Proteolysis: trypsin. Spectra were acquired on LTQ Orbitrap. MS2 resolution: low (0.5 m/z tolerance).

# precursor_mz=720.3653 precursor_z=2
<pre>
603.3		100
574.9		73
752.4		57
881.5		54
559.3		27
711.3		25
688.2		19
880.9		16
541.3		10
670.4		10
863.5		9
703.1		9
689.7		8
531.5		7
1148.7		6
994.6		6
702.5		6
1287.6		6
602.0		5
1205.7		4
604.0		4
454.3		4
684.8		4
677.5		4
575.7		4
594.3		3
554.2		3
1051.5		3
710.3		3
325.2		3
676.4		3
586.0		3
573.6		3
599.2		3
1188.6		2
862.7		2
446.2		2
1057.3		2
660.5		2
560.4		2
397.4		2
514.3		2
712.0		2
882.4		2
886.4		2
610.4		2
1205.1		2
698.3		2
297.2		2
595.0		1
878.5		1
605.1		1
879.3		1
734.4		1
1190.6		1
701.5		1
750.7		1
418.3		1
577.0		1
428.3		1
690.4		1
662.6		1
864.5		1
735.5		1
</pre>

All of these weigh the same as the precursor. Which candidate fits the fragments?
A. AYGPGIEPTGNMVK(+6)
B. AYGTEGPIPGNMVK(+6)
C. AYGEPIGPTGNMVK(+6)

Answer: A (AYGPGIEPTGNMVK(+6)). Matched b and y ions by option: 17 for A, 11 for B and 12 for C.

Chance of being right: 99%
Fragment matches: 554.2 = y5; 752.4 = y7; 881.5 = y8; 994.6 = y9; 1051.5 = y10; 1148.7 = y11; 574.9 = y11++; 1205.7 = y12; 603.3 = y12++; 446.2 = b5; 559.3 = b6; 688.2 = b7; 886.4 = b9; 1287.6 = b13; 863.5 = y8-H2O; 594.3 = y12-H2O++; 541.3 = b6-H2O; 670.4 = b7-H2O; 711.3 = precursor-H2O++; 560.4 = b6 iso1; 864.5 = y8-H2O iso1; 882.4 = y8 iso1